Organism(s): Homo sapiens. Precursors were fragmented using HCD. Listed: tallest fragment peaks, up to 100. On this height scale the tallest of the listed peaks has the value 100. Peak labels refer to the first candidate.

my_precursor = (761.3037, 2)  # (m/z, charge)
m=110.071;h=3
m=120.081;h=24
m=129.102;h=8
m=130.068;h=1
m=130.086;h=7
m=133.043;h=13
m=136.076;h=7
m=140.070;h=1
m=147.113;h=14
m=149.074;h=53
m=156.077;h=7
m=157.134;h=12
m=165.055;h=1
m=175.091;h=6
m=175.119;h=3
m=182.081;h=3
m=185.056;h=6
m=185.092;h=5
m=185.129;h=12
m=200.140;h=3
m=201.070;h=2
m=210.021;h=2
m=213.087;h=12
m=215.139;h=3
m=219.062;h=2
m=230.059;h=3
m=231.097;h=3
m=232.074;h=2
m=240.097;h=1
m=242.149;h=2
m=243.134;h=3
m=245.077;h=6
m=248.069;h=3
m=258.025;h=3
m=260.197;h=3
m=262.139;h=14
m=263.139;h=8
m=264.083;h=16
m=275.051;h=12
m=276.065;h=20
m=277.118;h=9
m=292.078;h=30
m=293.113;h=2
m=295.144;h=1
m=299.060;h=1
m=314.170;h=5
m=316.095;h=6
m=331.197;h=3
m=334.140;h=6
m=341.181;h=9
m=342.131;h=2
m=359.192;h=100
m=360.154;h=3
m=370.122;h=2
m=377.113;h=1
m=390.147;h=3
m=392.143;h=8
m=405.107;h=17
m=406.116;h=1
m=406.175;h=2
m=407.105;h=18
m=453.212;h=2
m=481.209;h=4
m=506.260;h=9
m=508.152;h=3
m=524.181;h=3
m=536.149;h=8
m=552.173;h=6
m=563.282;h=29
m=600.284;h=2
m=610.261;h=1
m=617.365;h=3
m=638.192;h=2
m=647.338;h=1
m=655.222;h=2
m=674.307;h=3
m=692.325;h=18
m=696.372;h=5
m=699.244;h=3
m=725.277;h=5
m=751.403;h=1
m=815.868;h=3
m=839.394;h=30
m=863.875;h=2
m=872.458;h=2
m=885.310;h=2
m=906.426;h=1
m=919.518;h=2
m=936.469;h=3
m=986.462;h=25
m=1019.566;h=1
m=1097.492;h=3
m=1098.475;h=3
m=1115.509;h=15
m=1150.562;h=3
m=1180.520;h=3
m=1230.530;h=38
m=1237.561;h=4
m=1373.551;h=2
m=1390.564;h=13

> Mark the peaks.
147.113 -> y1 | 262.139 -> y2 | 359.192 -> y3 | 506.260 -> y4 | 563.282 -> y5 | 692.325 -> y6 | 839.394 -> y7 | 986.462 -> y8 | 1115.509 -> y9 | 1230.530 -> y10 | 1390.564 -> y11 | 292.078 -> b2 | 407.105 -> b3 | 536.149 -> b4 | 129.102 -> y1-H2O | 130.086 -> y1-NH3 | 341.181 -> y3-H2O | 1097.492 -> y9-H2O | 1098.475 -> y9-NH3 | 264.083 -> a2 | 508.152 -> a4 | 185.092 -> int. PD-CO | 213.087 -> int. PD | 245.077 -> int. N(+0.98)E | 248.069 -> int. C(+57.02)N(+0.98)-CO | 276.065 -> int. C(+57.02)N(+0.98) | 277.118 -> int. EF | 295.144 -> int. FF | 334.140 -> int. FEG | 360.154 -> int. FPD | 392.143 -> int. N(+0.98)EF | 405.107 -> int. C(+57.02)N(+0.98)E | 481.209 -> int. FFEG | 552.173 -> int. C(+57.02)N(+0.98)EF | 120.081 -> immonium F | 133.043 -> immonium C(cam)

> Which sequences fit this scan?
MC(+57.02)N(+0.98)EFFEGFPDK (prob. 0.99)

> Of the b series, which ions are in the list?
b2, b3 and b4.

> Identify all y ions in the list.
y1, y2, y3, y4, y5, y6, y7, y8, y9, y10 and y11.

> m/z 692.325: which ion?
m/z 692.325 corresponds to y6, i.e. the last 6 residues (EGFPDK), charge 1+.